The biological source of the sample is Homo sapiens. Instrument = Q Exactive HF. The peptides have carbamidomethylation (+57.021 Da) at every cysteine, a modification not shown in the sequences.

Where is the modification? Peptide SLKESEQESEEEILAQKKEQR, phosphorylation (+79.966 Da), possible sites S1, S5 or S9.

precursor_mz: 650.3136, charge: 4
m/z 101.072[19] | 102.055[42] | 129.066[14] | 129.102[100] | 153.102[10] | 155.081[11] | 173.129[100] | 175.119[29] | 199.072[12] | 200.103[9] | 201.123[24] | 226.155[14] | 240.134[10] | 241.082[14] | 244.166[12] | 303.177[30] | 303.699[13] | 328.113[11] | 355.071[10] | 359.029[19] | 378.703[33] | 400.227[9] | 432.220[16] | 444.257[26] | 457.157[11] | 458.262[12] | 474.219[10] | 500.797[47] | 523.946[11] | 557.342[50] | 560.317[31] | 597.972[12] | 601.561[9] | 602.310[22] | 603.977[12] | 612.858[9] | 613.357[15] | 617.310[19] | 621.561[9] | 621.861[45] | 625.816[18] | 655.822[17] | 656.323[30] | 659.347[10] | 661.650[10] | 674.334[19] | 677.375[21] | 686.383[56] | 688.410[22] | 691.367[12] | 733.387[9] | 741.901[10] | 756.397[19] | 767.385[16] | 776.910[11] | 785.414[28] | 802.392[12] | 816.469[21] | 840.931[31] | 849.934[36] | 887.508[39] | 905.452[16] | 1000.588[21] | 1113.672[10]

When tested against b(6) at 674.334 and b(7) at 802.392, the placement at S9 holds and the placement at S5 does not. When tested against b(2) at 201.123, b(4) at 458.262 and b(6) at 674.334, the placement at S9 holds and the placement at S1 does not. Assigned site S9: SLKESEQES[+79.9663]EEEILAQKKEQR.

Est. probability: 0.99
Assigned peaks:
- 175.119: y(1)
- 303.177: y(2)
- 432.220: y(3)
- 560.317: y(4)
- 688.410: y(5)
- 816.469: y(6)
- 887.508: y(7)
- 444.257: y(7)(2+)
- 1000.588: y(8)
- 500.797: y(8)(2+)
- 1113.672: y(9)
- 557.342: y(9)(2+)
- 621.861: y(10)(2+)
- 686.383: y(11)(2+)
- 201.123: b(2)
- 458.262: b(4)
- 674.334: b(6)
- 802.392: b(7)
- 400.227: y(6)-NH3(2+)
- 612.858: y(10)-H2O(2+)
- 677.375: y(11)-H2O(2+)
- 741.901: y(12)-H2O(2+)
- 785.414: y(13)-H3PO4(2+)
- 849.934: y(14)-H3PO4(2+)
- 656.323: b(6)-H2O
- 173.129: a(2)
- 625.816: precursor-H3PO4(4+)
- 200.103: internal AQ
- 474.219: internal KESE
- 101.072: immonium Q
- 102.055: immonium E